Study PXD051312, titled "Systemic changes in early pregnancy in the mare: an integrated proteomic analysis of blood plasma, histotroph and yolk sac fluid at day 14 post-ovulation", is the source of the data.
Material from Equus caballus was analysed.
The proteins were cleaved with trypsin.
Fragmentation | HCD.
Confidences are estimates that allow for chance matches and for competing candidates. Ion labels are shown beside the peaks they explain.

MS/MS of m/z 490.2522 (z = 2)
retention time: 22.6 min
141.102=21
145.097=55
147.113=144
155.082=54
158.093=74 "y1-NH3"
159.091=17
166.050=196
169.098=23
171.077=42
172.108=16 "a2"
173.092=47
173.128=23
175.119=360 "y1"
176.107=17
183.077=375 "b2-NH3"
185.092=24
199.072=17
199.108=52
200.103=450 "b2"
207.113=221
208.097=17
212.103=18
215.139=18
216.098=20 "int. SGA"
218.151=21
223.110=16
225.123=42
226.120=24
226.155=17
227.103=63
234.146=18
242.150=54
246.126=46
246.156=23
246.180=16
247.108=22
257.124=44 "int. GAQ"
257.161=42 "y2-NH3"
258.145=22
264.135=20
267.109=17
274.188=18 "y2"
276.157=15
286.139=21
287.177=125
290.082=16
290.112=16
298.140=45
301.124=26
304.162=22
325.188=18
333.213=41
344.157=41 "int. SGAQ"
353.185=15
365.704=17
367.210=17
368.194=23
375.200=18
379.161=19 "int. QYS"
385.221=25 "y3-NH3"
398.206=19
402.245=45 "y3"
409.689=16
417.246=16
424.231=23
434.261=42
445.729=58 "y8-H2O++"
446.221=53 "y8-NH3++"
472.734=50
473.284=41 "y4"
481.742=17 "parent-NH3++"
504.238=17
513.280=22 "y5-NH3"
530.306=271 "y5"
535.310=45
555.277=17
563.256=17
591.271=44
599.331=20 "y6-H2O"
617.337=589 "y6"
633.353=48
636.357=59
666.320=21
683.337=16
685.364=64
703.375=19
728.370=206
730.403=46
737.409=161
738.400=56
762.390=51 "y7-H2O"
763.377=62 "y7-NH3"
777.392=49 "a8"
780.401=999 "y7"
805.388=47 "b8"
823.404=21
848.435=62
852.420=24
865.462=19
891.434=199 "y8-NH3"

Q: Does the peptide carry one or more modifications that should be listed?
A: No.

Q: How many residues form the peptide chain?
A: The peptide has 9 residues.

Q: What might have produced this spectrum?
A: AQYSGAQVR, probability 99%

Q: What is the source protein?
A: Elongation factor 1-gamma (EEF1G, A2Q127), residues 22 to 30.

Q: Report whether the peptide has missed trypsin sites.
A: No missed sites.

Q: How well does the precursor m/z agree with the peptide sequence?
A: Against the calculated m/z of 490.2514, the error is +1.6 ppm.